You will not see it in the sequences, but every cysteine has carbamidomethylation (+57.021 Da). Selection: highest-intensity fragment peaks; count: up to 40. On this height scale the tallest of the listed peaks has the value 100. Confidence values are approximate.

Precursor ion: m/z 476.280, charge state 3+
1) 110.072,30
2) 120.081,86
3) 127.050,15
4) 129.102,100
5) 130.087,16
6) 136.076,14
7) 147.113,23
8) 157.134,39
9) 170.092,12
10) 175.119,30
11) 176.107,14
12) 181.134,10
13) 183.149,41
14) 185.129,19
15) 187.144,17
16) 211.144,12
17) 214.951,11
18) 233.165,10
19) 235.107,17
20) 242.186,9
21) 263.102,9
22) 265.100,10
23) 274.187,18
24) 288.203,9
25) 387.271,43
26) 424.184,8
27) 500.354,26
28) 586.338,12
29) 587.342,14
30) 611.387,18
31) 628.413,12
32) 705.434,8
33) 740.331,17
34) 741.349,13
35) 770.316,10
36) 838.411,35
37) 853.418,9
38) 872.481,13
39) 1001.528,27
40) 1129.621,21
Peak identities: {"a2": 157.13, "y1": 175.12, "b2": 185.13, "y2": 274.19, "y3": 387.27, "y4": 500.35, "y5-NH3": 611.39, "y5": 628.41, "y7": 872.48, "y8": 1001.53, "y9": 1129.62}
Top hit: LALKEEDQLLVR, 0.99
Molecular formula: C63H111N17O20; Backbone bonds with an ion: 9 of 11; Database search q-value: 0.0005; From protein: Glycerol-3-phosphate acyltransferase 2, mitochondrial (Gpat2, Q14DK4); Location: 433-444; Observed mass: 1425.818 Da; Peptide ends: one end was not made by the enzyme

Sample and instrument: Organism(s): Mus musculus. The study asks how the mitochondrial scaffold protein ASZ1 organises pachytene piRNA biogenesis. ASZ1 was immunoprecipitated from adult wild-type mouse testes, with rabbit IgG as the control, and co-purifying proteins were identified by mass spectrometry. Recorded for this sample: material: testis; genotype: wild type; time: adult; extract: immunoprecipitate. The peptides come from proteins digested with trypsin. The instrument used was Q Exactive. The software merged each recognised isotope cluster into one peak at charge 1.